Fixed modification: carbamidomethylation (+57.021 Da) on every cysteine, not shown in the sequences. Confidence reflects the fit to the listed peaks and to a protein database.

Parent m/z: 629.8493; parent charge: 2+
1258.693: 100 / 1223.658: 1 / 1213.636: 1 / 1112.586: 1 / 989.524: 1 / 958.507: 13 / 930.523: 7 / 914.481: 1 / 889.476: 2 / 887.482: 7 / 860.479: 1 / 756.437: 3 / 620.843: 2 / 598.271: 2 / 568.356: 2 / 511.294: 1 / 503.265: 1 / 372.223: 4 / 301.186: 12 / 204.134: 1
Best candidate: LRGQLSTMAPGK
Confidence: near certain, 99%
Formula: C53H95N17O16S
Explained intensity: 94%
Bonds covered: 6 of 11
Protein: Methyl-accepting chemotaxis protein (CCNA_00543, A0A0H3C4X3)
Taxon: Caulobacter vibrioides
Observed mass: 1257.684 Da
Residues the ladder does not order: L1-L5, S6-T7
Fragment ions: 1258.693 p | 958.507 b9 | 301.186 y3 | 930.523 a9 | 887.482 b8 | 372.223 y4 | 756.437 b7 | 568.356 b5 | 620.843 p-H2O^2 | 1112.586 b11 | 914.481 y9-H2O | 204.134 y2 | 503.265 y5

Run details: The biological source of the sample is Caulobacter vibrioides NA1000. Sample details: strain: NA1000; material: whole cells. The sample was digested using trypsin. The mass spectrometer was timsTOF Pro.